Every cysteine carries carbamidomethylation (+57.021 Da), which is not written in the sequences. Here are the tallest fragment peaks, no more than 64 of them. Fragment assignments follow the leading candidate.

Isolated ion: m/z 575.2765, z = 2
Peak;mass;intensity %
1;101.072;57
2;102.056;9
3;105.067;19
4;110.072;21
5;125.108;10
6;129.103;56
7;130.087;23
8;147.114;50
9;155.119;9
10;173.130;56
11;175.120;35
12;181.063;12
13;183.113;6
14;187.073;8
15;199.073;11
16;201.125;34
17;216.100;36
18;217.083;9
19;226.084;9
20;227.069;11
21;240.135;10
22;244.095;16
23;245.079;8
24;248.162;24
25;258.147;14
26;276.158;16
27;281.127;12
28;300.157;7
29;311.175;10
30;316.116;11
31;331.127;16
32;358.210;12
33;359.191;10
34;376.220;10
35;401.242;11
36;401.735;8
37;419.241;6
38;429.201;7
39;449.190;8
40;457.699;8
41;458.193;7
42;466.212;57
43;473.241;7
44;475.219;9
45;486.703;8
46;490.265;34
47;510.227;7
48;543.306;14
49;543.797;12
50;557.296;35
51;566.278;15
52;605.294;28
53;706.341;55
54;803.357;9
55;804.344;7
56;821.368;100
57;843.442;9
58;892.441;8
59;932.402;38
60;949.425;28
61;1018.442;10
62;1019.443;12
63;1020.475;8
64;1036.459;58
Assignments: 147.114: y1, 248.162: y2, 376.220: y3, 490.265: y4, 605.294: y5, 706.341: y6, 821.368: y7, 949.425: y8, 475.219: y8^2, 1036.459: y9, 201.125: b2, 129.103: y1-H2O, 130.087: y1-NH3, 358.210: y3-H2O, 359.191: y3-NH3, 473.241: y4-NH3, 803.357: y7-H2O, 804.344: y7-NH3, 932.402: y8-NH3, 466.212: y8-H2O^2, 1018.442: y9-H2O, 1019.443: y9-NH3, 183.113: b2-H2O, 311.175: b3-H2O, 173.130: a2, 199.073: internal-DT-H2O, 216.100: internal-SQ, 217.083: internal-DT, 244.095: internal-QD, 331.127: internal-SQD, 101.072: immonium Q
Best match: LSQDTDNQTK
Match probability: 99%
PTMs: none
Chemical formula: C45H76N14O21
Calculated mass: 1148.5309 Da
Mass error: +6.5 ppm
Bonds covered: 9 of 9
Protein match: F-box only protein 9 (FBXO9, Q9UK97)
Residues: 341-350
Measured neutral mass: 1148.538 Da

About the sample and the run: Sampled organism(s): Homo sapiens. The sample: material: cell line; strain: IOSE397. Cleaved with trypsin. Ion dissociation was performed by HCD.